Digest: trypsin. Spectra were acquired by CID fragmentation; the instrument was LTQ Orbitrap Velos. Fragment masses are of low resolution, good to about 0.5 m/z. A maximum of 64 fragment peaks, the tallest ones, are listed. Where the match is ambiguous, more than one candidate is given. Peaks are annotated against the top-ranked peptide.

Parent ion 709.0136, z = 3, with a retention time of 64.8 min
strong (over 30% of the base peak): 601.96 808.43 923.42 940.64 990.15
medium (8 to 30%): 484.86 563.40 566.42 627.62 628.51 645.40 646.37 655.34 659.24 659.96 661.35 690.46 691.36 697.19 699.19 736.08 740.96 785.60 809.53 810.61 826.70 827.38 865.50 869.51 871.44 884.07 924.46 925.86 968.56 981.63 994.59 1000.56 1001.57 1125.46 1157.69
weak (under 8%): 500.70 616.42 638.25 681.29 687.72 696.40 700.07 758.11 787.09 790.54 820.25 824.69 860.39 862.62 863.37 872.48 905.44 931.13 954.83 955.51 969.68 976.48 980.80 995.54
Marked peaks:
645.40: y6
808.43: y7
923.42: y8
994.59: y9
1125.46: y10
563.40: y10++
661.35: b5
871.44: b7
1000.56: b8
566.42: b9++
601.96: b10++
659.24: b11++
740.96: b12++
884.07: b15++
940.64: b16++
990.15: b17++
905.44: y8-H2O
646.37: y6 M+1
809.53: y7 M+1
872.48: b7 M+1
924.46: y8 M+1
995.54: y9 M+1
1001.57: b8 M+1
Candidate sequences:
1) REFLDPIEMADYN[Deamidated]GNLVK (moderate)
2) REFLDPIEMADYNGN[Deamidated]LVK (very weak)
Observed mass: 2124.019 Da